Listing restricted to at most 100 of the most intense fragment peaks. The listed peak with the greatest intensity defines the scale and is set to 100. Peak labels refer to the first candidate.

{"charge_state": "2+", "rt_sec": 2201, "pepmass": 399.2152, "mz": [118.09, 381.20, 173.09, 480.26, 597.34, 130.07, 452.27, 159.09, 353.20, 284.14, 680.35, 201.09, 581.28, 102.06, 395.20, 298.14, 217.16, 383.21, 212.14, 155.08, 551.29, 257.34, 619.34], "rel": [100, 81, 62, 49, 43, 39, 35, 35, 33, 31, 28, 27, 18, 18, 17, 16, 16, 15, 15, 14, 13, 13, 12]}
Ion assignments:
y1 118.09
y2 217.16
y5 597.34
b2 201.09
b3 298.14
b4 395.20
b5 581.28
b6 680.35
a2 173.09
int. PW 284.14
int. PPW 381.20
int. PWV 383.21
int. PPWV 480.26
E immonium 102.06
W immonium 159.09
Plausible peptides:
#1 AEPPWVV 0.98
PTMs: none
Calculated monoisotopic mass: 796.4119 Da
Share of listed intensity explained: 76%
Backbone bonds with an ion: 5 of 6
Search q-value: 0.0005
Precursor neutral mass: 796.416 Da

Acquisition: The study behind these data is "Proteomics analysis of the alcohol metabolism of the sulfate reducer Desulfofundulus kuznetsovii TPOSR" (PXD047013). Organism: Desulfofundulus sp. TPOSR. Experimental condition: strain: TPOSR (DSM 110707); genome: GCF_011393055.1; material: cells; time: mid-exponential phase. Digestion was done with trypsin. Spectra from Orbitrap Exploris 480, fragmentation method HCD.